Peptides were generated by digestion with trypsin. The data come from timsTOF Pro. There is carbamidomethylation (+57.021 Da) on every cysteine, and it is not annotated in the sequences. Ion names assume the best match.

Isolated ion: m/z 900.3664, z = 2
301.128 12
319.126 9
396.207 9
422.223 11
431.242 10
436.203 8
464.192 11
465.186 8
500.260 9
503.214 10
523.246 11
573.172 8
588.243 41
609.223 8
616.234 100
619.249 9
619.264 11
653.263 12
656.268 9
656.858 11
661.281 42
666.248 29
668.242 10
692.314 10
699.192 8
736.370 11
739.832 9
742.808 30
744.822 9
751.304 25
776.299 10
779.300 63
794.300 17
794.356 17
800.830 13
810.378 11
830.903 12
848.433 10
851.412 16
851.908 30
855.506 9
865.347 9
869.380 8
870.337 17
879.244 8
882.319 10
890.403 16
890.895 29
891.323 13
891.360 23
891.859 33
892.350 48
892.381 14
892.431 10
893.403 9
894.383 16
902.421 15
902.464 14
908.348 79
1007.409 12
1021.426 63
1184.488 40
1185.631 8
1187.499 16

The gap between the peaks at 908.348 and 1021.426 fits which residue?
The spacing of 113.078 matches leucine or isoleucine (L/I), whose residue mass is 113.084.

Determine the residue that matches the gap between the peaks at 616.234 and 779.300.
The spacing of 163.066 matches tyrosine (Y), whose residue mass is 163.063.

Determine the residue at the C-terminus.
R, that is, arginine.

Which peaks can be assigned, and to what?
y4 = 609.223, y5 +G = 666.248, y6 +Q = 794.300, y7 +N = 908.348, y8 +I = 1021.426, y9 +Y = 1184.488, y10 2+ +H = 661.281, y11 2+ +Y = 742.808, b5 = 616.234, b6 +Y = 779.300, b7 +I = 892.381, y7-NH3 = 891.323, a5 = 588.243, a6 = 751.304, precursor-H2O 2+ = 891.360, precursor-NH3 2+ = 891.859, internal-YH = 301.128, internal-YHY = 464.192

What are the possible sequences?
AEDYHYINQGNCCR
Confidence in the match: 99%

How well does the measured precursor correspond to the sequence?
Theory gives m/z 900.3649; the error is then +1.7 ppm.

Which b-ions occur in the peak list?
b5, b6 and b7.